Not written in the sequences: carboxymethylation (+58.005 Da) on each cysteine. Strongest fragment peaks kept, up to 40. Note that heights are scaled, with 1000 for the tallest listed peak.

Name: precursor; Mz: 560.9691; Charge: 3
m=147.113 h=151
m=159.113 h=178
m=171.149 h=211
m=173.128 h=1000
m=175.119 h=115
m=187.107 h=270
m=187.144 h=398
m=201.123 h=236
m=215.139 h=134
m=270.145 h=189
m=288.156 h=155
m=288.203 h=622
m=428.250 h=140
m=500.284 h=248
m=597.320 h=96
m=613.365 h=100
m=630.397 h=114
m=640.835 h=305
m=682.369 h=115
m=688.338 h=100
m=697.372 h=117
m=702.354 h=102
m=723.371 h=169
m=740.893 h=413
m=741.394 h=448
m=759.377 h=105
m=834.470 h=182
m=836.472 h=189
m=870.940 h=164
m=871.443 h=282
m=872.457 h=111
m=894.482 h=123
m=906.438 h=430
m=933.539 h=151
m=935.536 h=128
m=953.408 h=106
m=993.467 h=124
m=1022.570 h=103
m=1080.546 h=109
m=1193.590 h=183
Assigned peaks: 175.119 [y1], 288.203 [y2], 500.284 [y4], 613.365 [y5], 894.482 [y8], 1080.546 [y10], 597.320 [y11++], 640.835 [y12++], 697.372 [y13++], 740.893 [y14++], 201.123 [b2], 288.156 [b3], 270.145 [b3-H2O], 173.128 [a2], 741.394 [y14++ M+1]
Candidate sequences:
- SLSLSLADSGHLPDLR (0.99)
PTMs: none
Monoisotopic mass: 1679.8842 Da
Error: +0.7 ppm
Measured neutral mass: 1679.885 Da

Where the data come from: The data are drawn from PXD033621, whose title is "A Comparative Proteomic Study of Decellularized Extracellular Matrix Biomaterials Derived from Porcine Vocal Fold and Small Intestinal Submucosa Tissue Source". Taxonomy: Sus scrofa. Sample conditions: material: vocal fold; treatment: decellularized. Enzymatic digestion was performed using trypsin. Instrument of acquisition: Orbitrap Fusion.